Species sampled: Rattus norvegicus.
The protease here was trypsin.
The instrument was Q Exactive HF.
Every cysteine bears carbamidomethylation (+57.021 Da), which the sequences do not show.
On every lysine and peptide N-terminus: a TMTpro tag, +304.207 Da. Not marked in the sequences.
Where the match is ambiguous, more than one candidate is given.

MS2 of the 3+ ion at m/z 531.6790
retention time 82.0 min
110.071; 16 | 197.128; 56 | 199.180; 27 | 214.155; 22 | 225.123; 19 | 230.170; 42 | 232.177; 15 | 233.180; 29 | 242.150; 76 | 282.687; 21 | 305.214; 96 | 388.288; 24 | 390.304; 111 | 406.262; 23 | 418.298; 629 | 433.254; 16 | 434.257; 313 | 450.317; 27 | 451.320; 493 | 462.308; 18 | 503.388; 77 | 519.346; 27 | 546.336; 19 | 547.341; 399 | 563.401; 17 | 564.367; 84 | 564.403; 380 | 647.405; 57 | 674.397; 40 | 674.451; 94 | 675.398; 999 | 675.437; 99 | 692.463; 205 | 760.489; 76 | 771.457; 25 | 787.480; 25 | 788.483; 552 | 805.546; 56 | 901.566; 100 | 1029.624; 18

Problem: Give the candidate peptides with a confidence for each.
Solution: EIQLLQLK, very strong

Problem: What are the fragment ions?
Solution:
  214.155 int IQ-CO
  242.150 int IQ
  305.214 whole tag
  406.262 a1
  434.257 b1
  451.320 y1
  519.346 a2
  547.341 b2
  564.403 y2
  647.405 a3
  674.451 y3-H2O
  675.398 b3
  675.437 y3-NH3
  692.463 y3
  760.489 a4
  771.457 b4-NH3
  788.483 b4
  805.546 y4
  901.566 b5
  1029.624 b6

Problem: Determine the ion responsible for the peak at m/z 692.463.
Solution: Assignment for m/z 692.463: y3, i.e. the last 3 residues (QLK), charge 1+.

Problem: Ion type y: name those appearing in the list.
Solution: y1, y2, y3 and y4.

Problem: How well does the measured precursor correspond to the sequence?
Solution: m/z calculated: 531.6792. Resulting error: -0.4 ppm.

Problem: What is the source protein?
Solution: Spectrin repeat containing nuclear envelope protein 1 (Syne1, A0ABK0LEP2), residues 3623 to 3630.